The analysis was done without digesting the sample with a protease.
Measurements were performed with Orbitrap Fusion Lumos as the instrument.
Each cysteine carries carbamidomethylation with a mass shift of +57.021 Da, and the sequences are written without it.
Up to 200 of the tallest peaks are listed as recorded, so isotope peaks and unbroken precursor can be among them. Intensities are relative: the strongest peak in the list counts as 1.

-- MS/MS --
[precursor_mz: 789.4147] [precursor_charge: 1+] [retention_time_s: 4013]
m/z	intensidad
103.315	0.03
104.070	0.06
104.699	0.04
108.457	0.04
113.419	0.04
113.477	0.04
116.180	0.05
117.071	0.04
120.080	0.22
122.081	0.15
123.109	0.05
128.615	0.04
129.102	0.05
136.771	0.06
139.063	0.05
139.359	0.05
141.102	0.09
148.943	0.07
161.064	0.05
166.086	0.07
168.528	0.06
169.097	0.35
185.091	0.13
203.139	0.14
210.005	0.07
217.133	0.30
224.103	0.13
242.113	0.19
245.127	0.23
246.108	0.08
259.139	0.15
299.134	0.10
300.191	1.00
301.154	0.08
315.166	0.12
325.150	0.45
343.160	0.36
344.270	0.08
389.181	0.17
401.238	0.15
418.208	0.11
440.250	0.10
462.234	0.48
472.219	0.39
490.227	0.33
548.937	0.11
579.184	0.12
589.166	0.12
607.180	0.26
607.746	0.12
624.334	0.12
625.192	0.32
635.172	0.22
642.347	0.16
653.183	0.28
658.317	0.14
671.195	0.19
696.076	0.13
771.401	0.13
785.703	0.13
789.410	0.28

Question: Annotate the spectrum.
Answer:
- 203.14: y2 +AL
- 300.19: y3 +P
- 401.24: y4 +T
- 642.35: y7 +PSG
- 245.13: b2 +FP
- 389.18: b4 +SG
- 490.23: b5 +T
- 658.32: b7 +PA
- 440.25: y5-18
- 624.33: y7-18
- 472.22: b5-18
- 217.13: a2
- 462.23: a5
- 771.40: prec-18
- 789.41: prec
- 224.10: int. PSG-18
- 242.11: int. PSG
- 246.11: int. SGT
- 343.16: int. PSGT
- 120.08: imm(F)

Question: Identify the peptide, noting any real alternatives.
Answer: FPSGTPAL 99%

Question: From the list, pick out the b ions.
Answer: b2, b4, b5 and b7.

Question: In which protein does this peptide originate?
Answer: Serine/threonine-protein kinase PAK 2 (PAK2, Q13177), residues 150 to 157.